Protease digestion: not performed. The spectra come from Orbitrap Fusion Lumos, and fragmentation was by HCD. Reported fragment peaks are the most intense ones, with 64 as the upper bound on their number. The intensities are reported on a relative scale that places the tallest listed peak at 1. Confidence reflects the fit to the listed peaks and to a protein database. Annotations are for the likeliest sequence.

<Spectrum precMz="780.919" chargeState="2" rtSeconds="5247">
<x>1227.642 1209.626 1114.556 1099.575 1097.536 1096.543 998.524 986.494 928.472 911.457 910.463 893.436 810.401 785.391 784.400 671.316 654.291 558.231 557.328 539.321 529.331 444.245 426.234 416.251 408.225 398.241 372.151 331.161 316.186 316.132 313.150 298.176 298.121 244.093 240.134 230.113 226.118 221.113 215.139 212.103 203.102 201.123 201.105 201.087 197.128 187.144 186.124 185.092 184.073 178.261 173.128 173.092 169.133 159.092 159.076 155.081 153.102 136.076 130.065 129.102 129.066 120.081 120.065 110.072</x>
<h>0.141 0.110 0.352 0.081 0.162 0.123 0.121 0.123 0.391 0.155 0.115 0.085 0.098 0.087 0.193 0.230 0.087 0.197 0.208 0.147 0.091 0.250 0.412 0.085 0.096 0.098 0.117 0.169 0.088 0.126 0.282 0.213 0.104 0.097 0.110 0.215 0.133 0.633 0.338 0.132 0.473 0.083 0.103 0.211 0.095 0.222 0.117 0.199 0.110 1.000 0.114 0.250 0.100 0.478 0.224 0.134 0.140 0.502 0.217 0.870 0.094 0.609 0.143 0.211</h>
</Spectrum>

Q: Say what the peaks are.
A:
120.065 → y1 +T
221.113 → y2 +T
159.076 → b2 +TG
230.113 → b3 +A
331.161 → b4 +T
444.245 → b5 +L
557.328 → b6 +I
928.472 → b9 +NEQ
1114.556 → b10 +W
1227.642 → b11 +L
203.102 → y2-H2O
316.186 → y3-H2O
986.494 → y8-H2O
1099.575 → y9-H2O
212.103 → b3-H2O
313.150 → b4-H2O
426.234 → b5-H2O
539.321 → b6-H2O
910.463 → b9-H2O
1096.543 → b10-H2O
1209.626 → b11-H2O
416.251 → a5
529.331 → a6
129.066 → internal GA
155.081 → internal AT-H2O
173.092 → internal AT
187.144 → internal TL-CO
197.128 → internal TL-H2O
215.139 → internal TL
244.093 → internal NE
372.151 → internal NEQ
558.231 → internal NEQW
159.092 → imm. W

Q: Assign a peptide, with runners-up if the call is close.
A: TGATLINEQWLLTT (0.99)

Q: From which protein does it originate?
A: Haptoglobin (HP, P00738), residues 187 to 200; the same sequence is also encoded elsewhere (other genes: 1).